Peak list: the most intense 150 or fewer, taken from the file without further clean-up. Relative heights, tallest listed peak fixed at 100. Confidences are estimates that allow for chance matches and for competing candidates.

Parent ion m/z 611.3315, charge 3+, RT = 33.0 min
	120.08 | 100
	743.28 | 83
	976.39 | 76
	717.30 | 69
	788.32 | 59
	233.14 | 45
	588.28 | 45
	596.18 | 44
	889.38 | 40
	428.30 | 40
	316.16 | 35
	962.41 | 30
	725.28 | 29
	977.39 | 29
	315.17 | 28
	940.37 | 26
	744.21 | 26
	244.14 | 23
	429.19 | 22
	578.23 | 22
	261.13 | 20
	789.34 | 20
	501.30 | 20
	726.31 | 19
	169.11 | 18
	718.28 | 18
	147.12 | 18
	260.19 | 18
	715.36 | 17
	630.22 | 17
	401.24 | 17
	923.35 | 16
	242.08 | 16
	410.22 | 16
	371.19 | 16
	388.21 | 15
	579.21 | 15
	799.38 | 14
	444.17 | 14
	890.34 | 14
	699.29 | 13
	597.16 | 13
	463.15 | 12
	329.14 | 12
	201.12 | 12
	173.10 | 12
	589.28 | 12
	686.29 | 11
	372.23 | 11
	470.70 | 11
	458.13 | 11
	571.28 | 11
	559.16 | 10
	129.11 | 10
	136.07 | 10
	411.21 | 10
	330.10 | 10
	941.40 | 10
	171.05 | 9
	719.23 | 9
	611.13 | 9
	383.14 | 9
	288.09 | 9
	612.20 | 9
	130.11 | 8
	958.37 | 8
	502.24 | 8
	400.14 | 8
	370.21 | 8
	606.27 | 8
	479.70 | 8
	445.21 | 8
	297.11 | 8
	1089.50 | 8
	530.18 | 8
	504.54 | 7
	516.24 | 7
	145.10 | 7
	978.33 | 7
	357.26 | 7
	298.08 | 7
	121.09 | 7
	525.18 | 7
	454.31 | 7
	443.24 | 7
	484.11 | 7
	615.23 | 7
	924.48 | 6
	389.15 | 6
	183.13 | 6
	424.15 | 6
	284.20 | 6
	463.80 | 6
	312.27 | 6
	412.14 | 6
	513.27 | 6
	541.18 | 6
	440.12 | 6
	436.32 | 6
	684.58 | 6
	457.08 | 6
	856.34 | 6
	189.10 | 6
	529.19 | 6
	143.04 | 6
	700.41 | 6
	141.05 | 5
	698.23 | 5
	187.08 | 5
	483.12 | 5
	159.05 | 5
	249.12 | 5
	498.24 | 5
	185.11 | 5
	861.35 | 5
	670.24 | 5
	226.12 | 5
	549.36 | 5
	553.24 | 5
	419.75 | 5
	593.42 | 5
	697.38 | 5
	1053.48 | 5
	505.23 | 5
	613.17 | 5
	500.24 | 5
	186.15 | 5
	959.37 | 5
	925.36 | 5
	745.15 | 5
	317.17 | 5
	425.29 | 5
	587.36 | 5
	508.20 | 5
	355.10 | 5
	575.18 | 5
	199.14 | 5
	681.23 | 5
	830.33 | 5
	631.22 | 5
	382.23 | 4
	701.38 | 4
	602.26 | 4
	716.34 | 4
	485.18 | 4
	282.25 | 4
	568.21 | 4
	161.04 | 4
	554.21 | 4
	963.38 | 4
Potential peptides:
- QDALPAFISTAESLQIK, almost certain, 99%
Theoretical neutral mass: 1830.9727 Da
Matched intensity: 47%
Cleavages seen: 13 of 16
Measured neutral mass: 1830.973 Da
Annotation: 120.08 (immonium F) | 147.12 (y1) | 242.08 (y2-H2O) | 244.14 (b2) | 260.19 (y2) | 388.21 (y3) | 400.14 (a4) | 428.30 (b4 or b8(2+)) | 501.30 (y4) | 502.24 (y4 13C) | 508.20 (b5-NH3) | 525.18 (b5) | 571.28 (y5-NH3) | 578.23 (b6-H2O) | 588.28 (y5) | 589.28 (y5 13C) | 596.18 (b6) | 597.16 (b6 13C) | 699.29 (y6-H2O) | 700.41 (y6-H2O 13C) | 717.30 (y6) | 718.28 (y6 13C) | 725.28 (b7-H2O) | 743.28 (b7) | 744.21 (b7 13C) | 788.32 (y7) | 789.34 (y7 13C) | 856.34 (b8) | 889.38 (y8) | 890.34 (y8 13C) | 976.39 (y9) | 977.39 (y9 13C) | 1089.50 (y10)

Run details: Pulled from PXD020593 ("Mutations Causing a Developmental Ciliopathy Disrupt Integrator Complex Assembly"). The study covers Drosophila melanogaster and Homo sapiens. Sample conditions: strain: S2. The protease here was trypsin. Spectra from Orbitrap Fusion. Low-resolution MS/MS; allow 0.5 m/z on fragment masses.